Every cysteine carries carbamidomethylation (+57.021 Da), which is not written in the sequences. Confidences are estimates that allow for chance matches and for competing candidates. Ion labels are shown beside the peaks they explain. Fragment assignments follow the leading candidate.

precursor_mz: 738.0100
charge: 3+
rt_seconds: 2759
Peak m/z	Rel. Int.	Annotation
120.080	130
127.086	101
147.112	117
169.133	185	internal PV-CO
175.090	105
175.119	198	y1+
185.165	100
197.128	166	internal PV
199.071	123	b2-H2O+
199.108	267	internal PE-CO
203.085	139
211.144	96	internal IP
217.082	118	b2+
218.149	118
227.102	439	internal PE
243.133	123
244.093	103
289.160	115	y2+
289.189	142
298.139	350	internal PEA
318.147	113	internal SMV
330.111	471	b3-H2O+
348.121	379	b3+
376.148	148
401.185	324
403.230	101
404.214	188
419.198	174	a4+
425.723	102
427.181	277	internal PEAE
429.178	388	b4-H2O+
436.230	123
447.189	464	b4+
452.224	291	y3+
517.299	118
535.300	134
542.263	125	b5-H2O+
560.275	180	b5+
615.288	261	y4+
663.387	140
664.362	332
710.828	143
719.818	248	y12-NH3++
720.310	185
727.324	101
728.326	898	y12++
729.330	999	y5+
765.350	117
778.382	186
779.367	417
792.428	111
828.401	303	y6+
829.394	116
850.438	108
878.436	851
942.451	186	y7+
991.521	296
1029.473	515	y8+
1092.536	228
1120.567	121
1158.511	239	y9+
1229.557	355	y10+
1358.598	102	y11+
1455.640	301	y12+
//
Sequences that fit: {"ESMVIPVPEAESNVNYYNR picked at isotope +1": "90%"}
Formula: C96H147N25O33S
Explained intensity: 61%
From protein: Enhancer of polycomb homolog 2 (EPC2, Q52LR7)
Residues: 70-88
Species: Homo sapiens
Measured neutral mass: 2211.008 Da (M+1 peak)

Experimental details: Sample: Homo sapiens. Protease used: trypsin. Ion dissociation was performed by HCD.